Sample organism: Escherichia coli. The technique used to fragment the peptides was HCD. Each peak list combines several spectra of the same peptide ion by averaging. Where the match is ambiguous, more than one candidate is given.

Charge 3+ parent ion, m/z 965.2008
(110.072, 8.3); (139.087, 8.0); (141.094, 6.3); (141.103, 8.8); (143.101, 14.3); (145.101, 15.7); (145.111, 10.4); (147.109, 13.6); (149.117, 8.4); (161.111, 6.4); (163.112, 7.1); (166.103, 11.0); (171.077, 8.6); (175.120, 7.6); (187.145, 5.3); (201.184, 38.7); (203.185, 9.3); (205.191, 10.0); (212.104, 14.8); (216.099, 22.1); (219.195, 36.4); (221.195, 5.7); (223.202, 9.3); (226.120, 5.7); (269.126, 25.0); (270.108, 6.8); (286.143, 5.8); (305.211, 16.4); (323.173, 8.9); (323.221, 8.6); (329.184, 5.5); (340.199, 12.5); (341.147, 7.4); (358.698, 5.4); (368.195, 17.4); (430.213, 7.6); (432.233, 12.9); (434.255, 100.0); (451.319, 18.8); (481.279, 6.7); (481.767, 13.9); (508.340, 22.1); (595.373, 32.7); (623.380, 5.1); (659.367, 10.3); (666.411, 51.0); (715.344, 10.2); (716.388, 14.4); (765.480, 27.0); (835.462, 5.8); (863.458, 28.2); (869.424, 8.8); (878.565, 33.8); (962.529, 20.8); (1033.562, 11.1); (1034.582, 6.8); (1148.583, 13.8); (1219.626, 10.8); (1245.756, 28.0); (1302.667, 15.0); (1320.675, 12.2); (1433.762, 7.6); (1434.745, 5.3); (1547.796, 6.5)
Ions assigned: 451.319 [y1 +K(+304.21)], 508.340 [y2 +G], 595.373 [y3 +S], 666.411 [y4 +A], 765.480 [y5 +V], 878.565 [y6 +L], 1245.756 [y10], 623.380 [y10²⁺], 434.255 [b1 +(+304.21)-E], 659.367 [b3 +PQ], 716.388 [b4 +G], 863.458 [b5 +F], 962.529 [b6 +V], 1033.562 [b7 +A], 1148.583 [b8 +D], 1219.626 [b9 +A], 1320.675 [b10 +T], 1433.762 [b11 +I], 1547.796 [b12 +N], 1302.667 [b10-H2O], 835.462 [a5], 212.104 [int(PN)], 216.099 [int(NT)], 226.120 [int(PQ)], 269.126 [int(PNG)], 286.143 [int(VAD)], 329.184 [int(TIN)], 368.195 [int(PNGV)], 430.213 [int(PQGF)], 481.279 [int(PNGVL)], 305.211 [tag ion], 1034.582 [b7+i], 1434.745 [b11+i]
Suggested sequence: (+304.21)-EPQGFVADATINTPNGVLVASGK(+304.21), very high
Calculated mass: 2892.5806 Da | Explained intensity: 64% | Backbone bonds with an ion: 18 of 22 | From protein: Ribosome-associated inhibitor A (raiA, P0AD49) | Organism: Escherichia coli